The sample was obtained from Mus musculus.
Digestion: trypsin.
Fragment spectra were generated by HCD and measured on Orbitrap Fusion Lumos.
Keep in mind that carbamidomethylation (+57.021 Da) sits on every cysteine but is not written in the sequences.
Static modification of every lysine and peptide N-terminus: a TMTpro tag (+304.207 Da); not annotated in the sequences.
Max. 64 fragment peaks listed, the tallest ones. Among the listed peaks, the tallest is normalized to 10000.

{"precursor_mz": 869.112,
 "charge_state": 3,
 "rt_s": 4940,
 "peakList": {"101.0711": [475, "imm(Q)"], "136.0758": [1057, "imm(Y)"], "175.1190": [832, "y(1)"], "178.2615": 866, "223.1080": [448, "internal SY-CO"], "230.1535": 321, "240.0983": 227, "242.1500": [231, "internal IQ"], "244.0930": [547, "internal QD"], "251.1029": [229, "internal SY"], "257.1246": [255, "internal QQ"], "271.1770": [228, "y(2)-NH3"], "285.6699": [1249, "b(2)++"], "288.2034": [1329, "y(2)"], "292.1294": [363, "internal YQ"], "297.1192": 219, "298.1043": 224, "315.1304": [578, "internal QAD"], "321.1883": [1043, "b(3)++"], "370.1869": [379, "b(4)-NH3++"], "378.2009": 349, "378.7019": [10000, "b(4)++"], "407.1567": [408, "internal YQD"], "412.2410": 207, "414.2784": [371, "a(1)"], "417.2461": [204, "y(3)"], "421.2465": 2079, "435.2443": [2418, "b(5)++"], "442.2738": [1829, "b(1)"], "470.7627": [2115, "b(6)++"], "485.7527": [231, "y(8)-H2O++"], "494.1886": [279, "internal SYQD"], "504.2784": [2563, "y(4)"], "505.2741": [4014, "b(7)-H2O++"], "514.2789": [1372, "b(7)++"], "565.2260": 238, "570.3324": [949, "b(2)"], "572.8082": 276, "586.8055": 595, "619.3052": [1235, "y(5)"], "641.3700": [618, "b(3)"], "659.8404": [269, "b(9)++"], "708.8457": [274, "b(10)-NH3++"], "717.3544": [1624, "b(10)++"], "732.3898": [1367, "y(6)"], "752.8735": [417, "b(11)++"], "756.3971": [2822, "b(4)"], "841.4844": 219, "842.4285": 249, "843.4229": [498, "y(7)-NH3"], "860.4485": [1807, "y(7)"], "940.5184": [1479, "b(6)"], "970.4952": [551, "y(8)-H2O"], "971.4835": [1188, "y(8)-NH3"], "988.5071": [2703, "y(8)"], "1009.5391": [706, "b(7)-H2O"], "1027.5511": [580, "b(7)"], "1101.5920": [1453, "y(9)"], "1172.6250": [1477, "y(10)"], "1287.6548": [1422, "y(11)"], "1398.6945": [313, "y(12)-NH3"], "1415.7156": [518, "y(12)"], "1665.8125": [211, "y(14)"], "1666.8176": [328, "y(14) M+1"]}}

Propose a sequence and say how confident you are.
HQADIASYQDAIQQLDSELR (confidence 99%)